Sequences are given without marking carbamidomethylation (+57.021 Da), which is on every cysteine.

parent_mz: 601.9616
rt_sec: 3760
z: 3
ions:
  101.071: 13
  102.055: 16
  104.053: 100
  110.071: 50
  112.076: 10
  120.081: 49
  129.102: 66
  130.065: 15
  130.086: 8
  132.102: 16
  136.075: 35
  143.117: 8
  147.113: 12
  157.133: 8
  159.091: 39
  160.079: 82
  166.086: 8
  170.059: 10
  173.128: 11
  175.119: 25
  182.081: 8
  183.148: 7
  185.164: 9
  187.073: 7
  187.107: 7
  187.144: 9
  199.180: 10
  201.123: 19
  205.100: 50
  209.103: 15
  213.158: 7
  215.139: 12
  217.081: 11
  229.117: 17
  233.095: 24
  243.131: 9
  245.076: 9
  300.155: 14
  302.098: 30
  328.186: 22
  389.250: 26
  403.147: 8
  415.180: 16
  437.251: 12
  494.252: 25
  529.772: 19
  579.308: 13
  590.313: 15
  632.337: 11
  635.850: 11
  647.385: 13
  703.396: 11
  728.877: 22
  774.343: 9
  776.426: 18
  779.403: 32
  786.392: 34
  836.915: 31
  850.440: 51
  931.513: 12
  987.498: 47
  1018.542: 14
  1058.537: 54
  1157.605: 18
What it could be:
  MTDGELVAHAFQDTLR, 0.99
Modifications: none; Theoretical neutral mass: 1802.8621 Da; Precursor error: +0.5 ppm; Cleavages seen: 12 of 15; From protein: Anthrax toxin receptor-like (ANTXRL, A6NF34); Location: 179-194
Interpreted peaks: y1 at 175.119 | y3 at 389.250 | y5 at 632.337 | y6 at 779.403 | y7 at 850.440 | y8 at 987.498 | y8²⁺ at 494.252 | y9 at 1058.537 | y9²⁺ at 529.772 | y10 at 1157.605 | y10²⁺ at 579.308 | y11²⁺ at 635.850 | y13²⁺ at 728.877 | y14²⁺ at 786.392 | y15²⁺ at 836.915 | b2 at 233.095 | a2 at 205.100 | int. LV-CO at 185.164 | int. GE at 187.073 | int. TL-CO at 187.144 | int. AH at 209.103 | int. LV at 213.158 | int. TL at 215.139 | int. TD at 217.081 | int. GEL at 300.155 | int. DGE at 302.098 | int. TDGE at 403.147 | int. DGEL at 415.180 | Q immonium at 101.071 | E immonium at 102.055 | M immonium at 104.053 | H immonium at 110.071 | F immonium at 120.081

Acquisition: Source organism: Homo sapiens. Recorded for this sample: material: ejaculated spermatozoa. MS2 fragmentation method: HCD.